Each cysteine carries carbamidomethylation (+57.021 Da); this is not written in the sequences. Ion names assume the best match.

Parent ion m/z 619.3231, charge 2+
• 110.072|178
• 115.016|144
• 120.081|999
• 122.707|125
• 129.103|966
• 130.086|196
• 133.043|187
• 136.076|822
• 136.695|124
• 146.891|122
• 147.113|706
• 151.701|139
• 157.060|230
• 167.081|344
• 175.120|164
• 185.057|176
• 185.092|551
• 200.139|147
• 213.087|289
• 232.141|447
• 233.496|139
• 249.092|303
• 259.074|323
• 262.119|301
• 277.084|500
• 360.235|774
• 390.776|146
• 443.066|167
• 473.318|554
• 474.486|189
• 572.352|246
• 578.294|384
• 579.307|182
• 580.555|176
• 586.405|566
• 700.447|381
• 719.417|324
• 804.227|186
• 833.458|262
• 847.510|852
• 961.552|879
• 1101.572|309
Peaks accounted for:
y1 +K	147.11
y3 +GR	360.24
y4 +I	473.32
y5 +L	586.41
y6 +N	700.45
y7 +F	847.51
y8 +N	961.55
b2 +M(+15.99)E	277.08
y1-H2O	129.10
y1-NH3	130.09
b2-CH4SO	213.09
b2-H2O	259.07
a2	249.09
internal NF	262.12
immonium F	120.08
First choice: M(+15.99)ENFNLIGRK
Confidence in the match: very high
PTMs: oxidation on M1; Monoisotopic mass: 1236.6285 Da; Mass error: +2.5 ppm; Share of listed intensity explained: 57%; Bonds covered: 7 of 9; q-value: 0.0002; Source protein: Alkyl hydroperoxide reductase C (ahpC, A0A0B7GXQ1); Observed mass: 1236.632 Da

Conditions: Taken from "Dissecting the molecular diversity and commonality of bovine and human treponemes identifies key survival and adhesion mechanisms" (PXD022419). Sample details: material: cell pellet. Proteolysis was carried out with trypsin. Tandem mass spectra were obtained on Q Exactive.